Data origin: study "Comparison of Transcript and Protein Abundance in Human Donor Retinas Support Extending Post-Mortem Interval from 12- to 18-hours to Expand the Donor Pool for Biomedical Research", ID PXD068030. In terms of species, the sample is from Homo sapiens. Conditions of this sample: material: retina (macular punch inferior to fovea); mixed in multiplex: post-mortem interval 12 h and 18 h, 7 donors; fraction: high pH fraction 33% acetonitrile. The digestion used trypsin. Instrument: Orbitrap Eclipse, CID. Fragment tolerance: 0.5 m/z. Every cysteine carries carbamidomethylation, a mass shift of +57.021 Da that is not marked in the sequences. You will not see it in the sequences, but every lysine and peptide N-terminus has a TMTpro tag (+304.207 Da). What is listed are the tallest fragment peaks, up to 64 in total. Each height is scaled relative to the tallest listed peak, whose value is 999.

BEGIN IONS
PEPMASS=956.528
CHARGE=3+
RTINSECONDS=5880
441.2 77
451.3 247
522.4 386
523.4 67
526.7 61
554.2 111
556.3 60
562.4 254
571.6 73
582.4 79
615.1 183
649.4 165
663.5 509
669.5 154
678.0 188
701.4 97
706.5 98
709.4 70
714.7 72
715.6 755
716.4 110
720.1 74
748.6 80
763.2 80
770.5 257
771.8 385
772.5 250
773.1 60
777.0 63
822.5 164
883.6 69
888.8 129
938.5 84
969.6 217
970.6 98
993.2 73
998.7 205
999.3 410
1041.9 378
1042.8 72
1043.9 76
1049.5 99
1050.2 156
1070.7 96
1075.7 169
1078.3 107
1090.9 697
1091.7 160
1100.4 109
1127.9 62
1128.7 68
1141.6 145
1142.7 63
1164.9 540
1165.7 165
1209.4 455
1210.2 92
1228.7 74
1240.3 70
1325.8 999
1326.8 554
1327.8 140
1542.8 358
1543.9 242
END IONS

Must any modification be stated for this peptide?
No.

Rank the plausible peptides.
  TGVFLFTASSGGLPTDEITFAK [high]

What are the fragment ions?
1325.8 -> y(9) | 715.6 -> b(12)++ | 1326.8 -> y(9) isotope | 1164.9 -> b(20)-H2O++ | 663.5 -> y(9)++ | 1209.4 -> b(21)++ | 522.4 -> y(2) | 771.8 -> b(13)++ | 1542.8 -> b(13) | 770.5 -> y(4) | 562.4 -> b(3) | 451.3 -> y(1) | 1543.9 -> b(13) isotope | 969.6 -> b(6) | 678.0 -> b(11)-H2O++ | 615.1 -> y(8)++ or b(9)++ | 822.5 -> b(5) | 669.5 -> y(3) | 1141.6 -> b(8) | 1100.4 -> b(19)++ | 1049.5 -> b(18)++ | 706.5 -> b(12)-H2O++ | 970.6 -> b(6) isotope | 1070.7 -> b(7) | 748.6 -> y(11)++ | 763.2 -> b(13)-H2O++ | 720.1 -> y(10)++ | 993.2 -> b(17)++ | 709.4 -> b(4) | 883.6 -> y(5) | 523.4 -> y(2) isotope | 777.0 -> y(12)++ | 1142.7 -> b(8) isotope

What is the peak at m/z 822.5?
The peak at m/z 822.5 is b(5): the first 5 residues (TGVFL), charge 1+.

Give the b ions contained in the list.
b3, b4, b5, b6, b7, b8, b12, b13, b17, b18, b19 and b21.

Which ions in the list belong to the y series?
y1, y2, y3, y4, y5, y9, y10, y11 and y12.